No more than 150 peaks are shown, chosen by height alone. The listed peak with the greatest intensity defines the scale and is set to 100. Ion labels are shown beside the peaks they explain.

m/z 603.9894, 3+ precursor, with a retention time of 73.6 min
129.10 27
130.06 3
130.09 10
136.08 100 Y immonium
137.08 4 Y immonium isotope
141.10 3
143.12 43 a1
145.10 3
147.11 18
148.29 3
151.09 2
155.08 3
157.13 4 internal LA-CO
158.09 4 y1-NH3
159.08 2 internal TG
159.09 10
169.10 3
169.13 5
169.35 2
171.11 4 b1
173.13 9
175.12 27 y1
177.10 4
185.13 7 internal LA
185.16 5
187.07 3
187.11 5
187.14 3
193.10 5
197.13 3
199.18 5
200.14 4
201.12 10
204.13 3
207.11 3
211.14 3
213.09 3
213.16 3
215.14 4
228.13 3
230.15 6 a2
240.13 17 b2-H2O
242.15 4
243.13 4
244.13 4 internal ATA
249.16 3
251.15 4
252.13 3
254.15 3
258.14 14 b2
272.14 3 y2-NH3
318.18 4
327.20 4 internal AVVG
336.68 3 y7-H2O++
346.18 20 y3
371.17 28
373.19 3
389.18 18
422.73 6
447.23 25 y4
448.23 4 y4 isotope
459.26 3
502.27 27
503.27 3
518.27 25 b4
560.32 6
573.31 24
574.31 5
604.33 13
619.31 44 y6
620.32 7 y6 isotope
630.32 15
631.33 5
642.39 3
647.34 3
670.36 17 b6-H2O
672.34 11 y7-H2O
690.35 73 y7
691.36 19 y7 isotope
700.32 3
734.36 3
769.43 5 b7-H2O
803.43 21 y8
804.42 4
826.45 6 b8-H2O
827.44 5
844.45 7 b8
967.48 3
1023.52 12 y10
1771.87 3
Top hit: [+57.0215]-ISM[+15.9949]LAVVGYIATATGNR
Estimated confidence: 75%
Not ruled out: anything else [25%]
Observed mass: 1808.946 Da

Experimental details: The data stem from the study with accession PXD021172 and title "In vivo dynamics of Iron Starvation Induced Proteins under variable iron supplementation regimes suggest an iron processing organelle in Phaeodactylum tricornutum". The sample analysed here came from Phaeodactylum tricornutum. Recorded for this sample: material: cells. Peptides were produced with trypsin as the protease. The measurements were made on Q Exactive Plus.